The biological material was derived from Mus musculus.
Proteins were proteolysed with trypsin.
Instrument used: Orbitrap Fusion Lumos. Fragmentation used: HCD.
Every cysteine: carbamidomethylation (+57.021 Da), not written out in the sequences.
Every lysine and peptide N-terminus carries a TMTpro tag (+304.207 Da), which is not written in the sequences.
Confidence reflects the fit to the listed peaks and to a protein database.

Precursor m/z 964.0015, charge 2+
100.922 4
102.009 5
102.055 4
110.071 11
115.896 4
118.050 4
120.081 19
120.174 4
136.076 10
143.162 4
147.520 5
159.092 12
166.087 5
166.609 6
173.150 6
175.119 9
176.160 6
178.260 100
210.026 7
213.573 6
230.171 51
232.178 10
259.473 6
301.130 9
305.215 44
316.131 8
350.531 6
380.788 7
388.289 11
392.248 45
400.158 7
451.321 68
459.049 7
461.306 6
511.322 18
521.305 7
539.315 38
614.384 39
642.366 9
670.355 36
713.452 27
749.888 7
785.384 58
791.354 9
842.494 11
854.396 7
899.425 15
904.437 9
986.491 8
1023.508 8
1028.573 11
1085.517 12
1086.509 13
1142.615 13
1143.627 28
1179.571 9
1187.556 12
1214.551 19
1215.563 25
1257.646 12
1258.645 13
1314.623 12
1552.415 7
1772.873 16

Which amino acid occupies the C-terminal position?
K, lysine.

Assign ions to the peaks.
451.321 y1+ +K | 614.384 y2+ +Y | 713.452 y3+ +V | 842.494 y4+ +E | 1028.573 y5+ +W | 1142.615 y6+ +N | 1257.646 y7+ +N(+0.98) | 392.248 b1+ +S | 539.315 b2+ +F | 670.355 b3+ +M | 785.384 b4+ +N(+0.98) | 899.425 b5+ +N | 1214.551 b7+ +WE | 521.305 b2-H2O+ | 511.322 a2+ | 642.366 a3+ | 301.130 internal NW | 316.131 internal WE | 102.055 imm E | 120.081 imm F | 136.076 imm Y | 159.092 imm W | 305.215 tag ion | 1215.563 b7+ isotope | 1258.645 y7+ isotope

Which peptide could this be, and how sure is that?
SFMN(+0.98)NWEVYK
Match confidence: secure, 99%

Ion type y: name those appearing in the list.
y1, y2, y3, y4, y5, y6 and y7.